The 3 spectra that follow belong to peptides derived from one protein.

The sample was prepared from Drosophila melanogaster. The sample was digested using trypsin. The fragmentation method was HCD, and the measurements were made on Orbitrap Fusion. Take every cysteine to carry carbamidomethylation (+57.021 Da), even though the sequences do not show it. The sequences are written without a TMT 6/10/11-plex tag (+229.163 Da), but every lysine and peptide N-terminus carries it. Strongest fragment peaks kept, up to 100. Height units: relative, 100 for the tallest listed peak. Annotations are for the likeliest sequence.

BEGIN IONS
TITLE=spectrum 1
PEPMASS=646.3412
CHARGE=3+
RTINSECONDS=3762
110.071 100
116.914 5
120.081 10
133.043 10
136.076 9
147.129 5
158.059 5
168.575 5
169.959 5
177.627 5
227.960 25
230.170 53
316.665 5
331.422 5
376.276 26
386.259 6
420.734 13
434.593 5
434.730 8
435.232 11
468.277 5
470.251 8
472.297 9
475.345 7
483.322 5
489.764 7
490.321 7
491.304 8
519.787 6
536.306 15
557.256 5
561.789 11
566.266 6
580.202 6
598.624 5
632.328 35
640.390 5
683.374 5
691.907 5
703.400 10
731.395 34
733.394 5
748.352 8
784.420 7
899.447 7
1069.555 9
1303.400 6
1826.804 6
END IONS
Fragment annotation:
| m/z | ion |
|---|---|
| 376.276 | y1 |
| 536.306 | y2 |
| 683.374 | y3 |
| 784.420 | y4 |
| 899.447 | y5 |
| 1069.555 | y7 |
| 472.297 | b2 |
| 632.328 | b3 |
| 731.395 | b4 |
| 434.730 | b5++ |
| 470.251 | b6++ |
| 519.787 | b7++ |
| 703.400 | a4 |
| 110.071 | imm H |
| 120.081 | imm F |
| 133.043 | imm C(cam) |
| 230.170 | intact tag |
Best match: LECVHAVDTFCK
Estimated confidence: 99%
Runners-up: n/a

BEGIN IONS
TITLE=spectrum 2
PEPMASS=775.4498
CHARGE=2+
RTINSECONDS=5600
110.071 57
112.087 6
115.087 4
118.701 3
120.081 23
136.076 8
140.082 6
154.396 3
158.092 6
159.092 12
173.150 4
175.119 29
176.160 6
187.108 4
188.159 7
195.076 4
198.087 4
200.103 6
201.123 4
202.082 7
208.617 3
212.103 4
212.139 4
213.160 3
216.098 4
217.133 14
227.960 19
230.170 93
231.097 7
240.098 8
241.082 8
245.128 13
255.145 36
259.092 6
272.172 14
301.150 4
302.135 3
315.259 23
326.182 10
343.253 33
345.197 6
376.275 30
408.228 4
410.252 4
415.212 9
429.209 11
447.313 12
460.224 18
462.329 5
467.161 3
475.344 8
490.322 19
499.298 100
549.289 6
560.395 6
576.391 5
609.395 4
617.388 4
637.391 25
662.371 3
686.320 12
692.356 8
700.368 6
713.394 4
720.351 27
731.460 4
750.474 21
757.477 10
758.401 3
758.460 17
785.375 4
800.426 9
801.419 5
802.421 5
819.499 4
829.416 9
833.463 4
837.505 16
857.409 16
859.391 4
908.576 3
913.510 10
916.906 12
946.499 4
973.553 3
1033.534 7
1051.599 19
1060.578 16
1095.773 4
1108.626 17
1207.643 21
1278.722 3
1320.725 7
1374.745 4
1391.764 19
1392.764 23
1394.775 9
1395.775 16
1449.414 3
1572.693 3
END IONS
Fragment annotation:
| m/z | ion |
|---|---|
| 175.119 | y1 |
| 272.172 | y2 |
| 499.298 | y5 |
| 713.394 | y7 |
| 800.426 | y8 |
| 913.510 | y9 |
| 1060.578 | y10 |
| 1207.643 | y11 |
| 343.253 | b1 |
| 490.322 | b2 |
| 637.391 | b3 |
| 750.474 | b4 |
| 837.505 | b5 |
| 1051.599 | b7 |
| 1108.626 | b8 |
| 1278.722 | b10 |
| 158.092 | y1-NH3 |
| 255.145 | y2-NH3 |
| 326.182 | y3-NH3 |
| 819.499 | b5-H2O |
| 315.259 | a1 |
| 462.329 | a2 |
| 609.395 | a3 |
| 302.135 | int(SVD) |
| 408.228 | int(FFL) |
| 112.087 | imm R-NH3 |
| 120.081 | imm F |
| 230.170 | intact tag |
Best match: LFFLSVDGVAPR
Estimated confidence: 99%
Runners-up: n/a

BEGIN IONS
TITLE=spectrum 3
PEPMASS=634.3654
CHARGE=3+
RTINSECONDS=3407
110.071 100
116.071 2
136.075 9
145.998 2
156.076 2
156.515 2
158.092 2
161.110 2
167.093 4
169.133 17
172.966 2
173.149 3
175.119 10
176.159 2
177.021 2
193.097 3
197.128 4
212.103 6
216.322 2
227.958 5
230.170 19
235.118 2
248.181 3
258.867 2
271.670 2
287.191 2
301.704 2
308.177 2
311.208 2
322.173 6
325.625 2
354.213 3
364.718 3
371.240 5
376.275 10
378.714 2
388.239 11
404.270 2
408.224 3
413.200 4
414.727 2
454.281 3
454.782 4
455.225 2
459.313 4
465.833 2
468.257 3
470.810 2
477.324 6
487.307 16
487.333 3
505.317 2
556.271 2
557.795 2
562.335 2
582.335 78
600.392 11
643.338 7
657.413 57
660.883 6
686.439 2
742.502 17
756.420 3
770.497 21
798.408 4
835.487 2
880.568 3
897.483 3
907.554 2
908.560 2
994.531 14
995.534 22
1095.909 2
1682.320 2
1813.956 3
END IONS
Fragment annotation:
| m/z | ion |
|---|---|
| 175.119 | y1 |
| 371.240 | y3 |
| 582.335 | y5 |
| 798.408 | y7 |
| 897.483 | y8 |
| 994.531 | y9 |
| 287.191 | b1 |
| 388.239 | b2 |
| 487.307 | b3 |
| 600.392 | b4 |
| 657.413 | b5 |
| 770.497 | b6 |
| 907.554 | b7 |
| 454.281 | b7++ |
| 158.092 | y1-NH3 |
| 354.213 | y3-NH3 |
| 468.257 | y4-NH3 |
| 459.313 | a3 |
| 742.502 | a6 |
| 169.133 | int(PV-CO) |
| 197.128 | int(PV) |
| 212.103 | int(PN) |
| 235.118 | int(HP) |
| 408.224 | int(PNPV) |
| 413.200 | int(PVTD) |
| 110.071 | imm H |
| 230.170 | intact tag |
| 908.560 | b7 M+1 |
Best match: GTVIGIHPVTDPNPVR
Estimated confidence: 99%
Runners-up: n/a

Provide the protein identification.
5'-3' exoribonuclease 1 (pcm, Q9XZU2).